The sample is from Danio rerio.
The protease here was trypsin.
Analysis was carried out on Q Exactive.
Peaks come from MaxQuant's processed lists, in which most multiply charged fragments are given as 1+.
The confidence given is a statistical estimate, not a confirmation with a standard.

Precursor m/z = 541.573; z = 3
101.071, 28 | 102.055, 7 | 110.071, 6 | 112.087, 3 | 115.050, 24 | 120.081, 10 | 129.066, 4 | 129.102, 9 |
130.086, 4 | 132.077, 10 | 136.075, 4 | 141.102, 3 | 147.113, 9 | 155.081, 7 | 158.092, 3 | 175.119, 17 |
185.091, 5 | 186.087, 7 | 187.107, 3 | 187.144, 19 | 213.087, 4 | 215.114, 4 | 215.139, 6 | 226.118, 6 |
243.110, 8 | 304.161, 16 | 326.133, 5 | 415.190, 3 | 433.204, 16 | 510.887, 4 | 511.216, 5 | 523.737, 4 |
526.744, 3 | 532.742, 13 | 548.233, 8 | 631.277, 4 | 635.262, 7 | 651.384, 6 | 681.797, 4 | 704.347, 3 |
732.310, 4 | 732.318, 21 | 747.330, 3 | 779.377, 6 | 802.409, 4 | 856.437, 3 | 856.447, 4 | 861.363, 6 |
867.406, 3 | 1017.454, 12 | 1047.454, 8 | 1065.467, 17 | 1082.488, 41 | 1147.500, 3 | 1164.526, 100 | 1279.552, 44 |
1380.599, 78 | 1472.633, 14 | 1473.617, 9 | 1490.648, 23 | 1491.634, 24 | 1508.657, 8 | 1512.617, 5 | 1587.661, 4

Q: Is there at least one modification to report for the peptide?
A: No, there is none to report.

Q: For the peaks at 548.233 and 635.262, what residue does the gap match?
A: Observed 87.029, residue mass 87.032, matched to serine (S).

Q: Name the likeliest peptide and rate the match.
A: GGQTDFREPSDEER (prob. 0.99)

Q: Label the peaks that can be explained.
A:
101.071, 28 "imm(Q)" | 102.055, 7 "imm(E)" | 110.071, 6 "?" | 112.087, 3 "imm(R-NH3)" | 115.050, 24 "b2" | 120.081, 10 "imm(F)" | 129.066, 4 "?" | 129.102, 9 "?" |
130.086, 4 "?" | 132.077, 10 "?" | 136.075, 4 "?" | 141.102, 3 "?" | 147.113, 9 "?" | 155.081, 7 "?" | 158.092, 3 "y1-NH3" | 175.119, 17 "y1" |
185.091, 5 "int PS" | 186.087, 7 "int GQ" | 187.107, 3 "?" | 187.144, 19 "?" | 213.087, 4 "?" | 215.114, 4 "a3" | 215.139, 6 "?" | 226.118, 6 "?" |
243.110, 8 "b3" | 304.161, 16 "y2" | 326.133, 5 "?" | 415.190, 3 "y3-H2O" | 433.204, 16 "y3" | 510.887, 4 "?" | 511.216, 5 "?" | 523.737, 4 "?" |
526.744, 3 "?" | 532.742, 13 "?" | 548.233, 8 "y4" | 631.277, 4 "y10-H2O^2+" | 635.262, 7 "y5" | 651.384, 6 "?" | 681.797, 4 "y11-H2O^2+" | 704.347, 3 "?" |
732.310, 4 "?" | 732.318, 21 "y6" | 747.330, 3 "?" | 779.377, 6 "?" | 802.409, 4 "?" | 856.437, 3 "?" | 856.447, 4 "?" | 861.363, 6 "y7" |
867.406, 3 "?" | 1017.454, 12 "y8" | 1047.454, 8 "?" | 1065.467, 17 "?" | 1082.488, 41 "?" | 1147.500, 3 "y9-NH3" | 1164.526, 100 "y9" | 1279.552, 44 "y10" |
1380.599, 78 "y11" | 1472.633, 14 "?" | 1473.617, 9 "?" | 1490.648, 23 "y12-H2O" | 1491.634, 24 "y12-NH3" | 1508.657, 8 "y12" | 1512.617, 5 "?" | 1587.661, 4 "?"

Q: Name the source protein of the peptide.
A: Eukaryotic translation initiation factor 4H (eif4h, A0A0R4IG09), residues 212 to 225.

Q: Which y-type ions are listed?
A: y1, y2, y3, y4, y5, y6, y7, y8, y9, y10, y11 and y12.